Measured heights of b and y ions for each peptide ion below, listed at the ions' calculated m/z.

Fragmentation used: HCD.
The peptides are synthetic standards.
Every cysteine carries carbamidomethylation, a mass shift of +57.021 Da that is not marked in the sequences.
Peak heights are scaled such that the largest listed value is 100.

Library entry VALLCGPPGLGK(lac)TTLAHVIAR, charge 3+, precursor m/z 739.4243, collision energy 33
171.113	36	b2
175.119	18	y1
246.156	6	y2
284.197	50	b3
298.187	2	y5(2+)
359.240	12	y3
397.281	3	b4
458.309	8	y4
595.367	17	y5
619.864	5	y11(2+)
666.405	15	y6
676.406	3	y12(2+)
704.917	4	y13(2+)
753.444	32	y14(2+)
779.489	8	y7
801.970	100	y15(2+)
830.481	41	y16(2+)
880.536	13	y8
981.584	24	y9
1181.700	7	y10
1238.722	36	y11
1351.806	6	y12
1408.827	11	y13
1505.880	27	y14
1659.954	3	y16

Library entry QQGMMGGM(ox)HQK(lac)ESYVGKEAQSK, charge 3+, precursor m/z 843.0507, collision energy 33
147.113	35	y1
181.605	32	y3(2+)
234.145	74	y2
257.124	7	b2
362.203	44	y3
433.241	99	y4
562.283	82	y5
633.248	9	b6
1083.474	100	b19(2+)

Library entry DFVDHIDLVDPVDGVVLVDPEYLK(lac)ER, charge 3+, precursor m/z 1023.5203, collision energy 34
175.119	47	y1
617.362	13	y4
633.804	15	b11(2+)
780.425	11	y5
842.368	17	b7
909.468	12	y6
955.452	15	b8
1006.520	100	y7
1054.520	33	b9
1121.547	34	y8
1145.068	13	b21(2+)
1169.547	47	b10
1220.616	18	y9
1333.700	19	y10

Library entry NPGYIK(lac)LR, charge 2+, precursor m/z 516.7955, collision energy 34
175.119	23	y1
212.103	23	b2
269.124	8	b3
288.203	17	y2
301.205	2	y4(2+)
382.737	2	y5(2+)
432.188	2	b4
459.774	45	y7(2+)
488.319	100	y3
601.403	66	y4
764.466	75	y5
821.488	94	y6
918.541	8	y7

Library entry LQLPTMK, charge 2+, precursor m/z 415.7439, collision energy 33
147.113	100	y1
242.150	12	b2
278.153	8	y2
379.201	3	y3
476.254	15	y4
589.338	8	y5
717.396	3	y6

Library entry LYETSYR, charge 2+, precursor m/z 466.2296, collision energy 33
175.119	22	y1
277.155	9	b2
338.182	4	y2
406.197	1	b3
425.214	9	y3
526.262	42	y4
655.305	100	y5
818.368	50	y6

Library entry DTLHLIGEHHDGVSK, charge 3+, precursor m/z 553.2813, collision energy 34
147.113	78	y1
217.082	15	b2
330.166	12	b3
390.193	74	y7(2+)
467.225	25	b4
580.309	94	b5
693.393	100	b6
750.414	11	b7
879.457	35	b8